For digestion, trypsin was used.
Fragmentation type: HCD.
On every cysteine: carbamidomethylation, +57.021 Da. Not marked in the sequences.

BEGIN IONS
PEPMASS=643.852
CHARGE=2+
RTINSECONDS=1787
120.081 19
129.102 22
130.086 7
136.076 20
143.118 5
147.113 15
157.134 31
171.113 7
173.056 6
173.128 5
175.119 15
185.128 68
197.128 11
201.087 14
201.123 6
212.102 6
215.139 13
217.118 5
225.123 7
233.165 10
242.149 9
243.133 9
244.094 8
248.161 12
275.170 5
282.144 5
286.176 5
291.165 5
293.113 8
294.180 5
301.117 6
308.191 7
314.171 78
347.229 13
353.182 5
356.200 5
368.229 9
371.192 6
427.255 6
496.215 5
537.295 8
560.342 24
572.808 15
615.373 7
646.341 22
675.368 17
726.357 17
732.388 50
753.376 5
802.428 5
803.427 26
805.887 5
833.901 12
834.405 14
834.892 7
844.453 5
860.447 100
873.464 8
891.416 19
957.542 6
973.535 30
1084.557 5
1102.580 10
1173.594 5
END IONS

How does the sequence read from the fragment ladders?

Converting the precursor at m/z 643.852 (2+) to neutral mass gives 1285.689 Da.

y series, C-terminal end first, starting from the mass of water plus a proton (19.018):
y1 147.113: +128.095 = K
y2 248.161: +101.048 = T
y3 347.229: +99.068 = V
y ion 560.342: +213.113 = a gap that could be G + R, or N + V
y ion 675.368: +115.026 = maybe D
y ion 732.388: +57.020 = G
y ion 803.427: +71.039 = A
y ion 860.447: +57.020 = G
y ion 973.535: +113.088 = L/I
y ion 1102.580: +129.045 = E
How far from the last y ion to MH+? 184.12 = a gap that could be A + L/I

Reading the b ions from the N-terminus, with a proton (1.007) as the start:
b2 185.128: +184.121 = a gap that could be A + L/I
b3 314.171: +129.043 = E
b4 427.255: +113.084 = L/I

These singly charged ions give only part of the sequence: [184.121 Da]ELGAG[115.026 Da][213.113 Da]VTK. Any L could be I.

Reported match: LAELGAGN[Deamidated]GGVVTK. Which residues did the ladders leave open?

The gap of 184.121 is LA, calculated 184.121.
The gap of 115.026 is N[Deamidated], calculated 115.027.
The gap of 213.113 is GGV, calculated 213.111.
Whole peptide: calculated 1285.688 Da, measured 1285.689.

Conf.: secure, 99%
Peak identities: {"147.113": "y_1", "248.161": "y_2", "347.229": "y_3", "560.342": "y_6", "675.368": "y_7", "732.388": "y_8", "803.427": "y_9", "860.447": "y_10", "973.535": "y_11", "1102.580": "y_12", "185.128": "b_2", "314.171": "b_3", "427.255": "b_4", "129.102": "y_1-H2O", "130.086": "y_1-NH3", "1084.557": "y_12-H2O", "157.134": "a_2", "286.176": "a_3", "143.118": "int LG-CO", "171.113": "int LG", "173.056": "int GN[Deamidated]", "173.128": "int VT-CO", "201.087": "int AE", "201.123": "int VT", "215.139": "int EL-CO", "225.123": "int EL-H2O", "242.149": "int LGA", "243.133": "int EL", "244.094": "int AGN[Deamidated]", "371.192": "int AELG"}